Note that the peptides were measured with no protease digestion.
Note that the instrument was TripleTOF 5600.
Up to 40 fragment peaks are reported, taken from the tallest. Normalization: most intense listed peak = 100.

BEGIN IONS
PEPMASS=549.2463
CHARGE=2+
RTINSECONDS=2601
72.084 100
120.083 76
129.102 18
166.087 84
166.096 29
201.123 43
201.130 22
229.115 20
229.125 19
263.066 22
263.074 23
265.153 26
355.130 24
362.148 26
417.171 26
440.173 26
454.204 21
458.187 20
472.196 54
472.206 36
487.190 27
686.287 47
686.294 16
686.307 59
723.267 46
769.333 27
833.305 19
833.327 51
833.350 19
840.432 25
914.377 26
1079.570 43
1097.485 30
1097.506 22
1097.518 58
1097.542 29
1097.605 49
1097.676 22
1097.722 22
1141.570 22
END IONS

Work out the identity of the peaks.
166.087	y1
120.083	imm(F)
833.327	b7
201.123	a2
472.206	b4
769.333	b7-CH4SO
265.153	y2
914.377	b8-H2O
229.115	b2
458.187	internal QDVD
686.294	b6

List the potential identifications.
VEQDVDM[+15.9949]VF
Probability correct: 0.99
Also possible: none

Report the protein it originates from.
Pyruvate kinase PKM (PKM, P14618), residues 233 to 241.

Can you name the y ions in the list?
y1 and y2.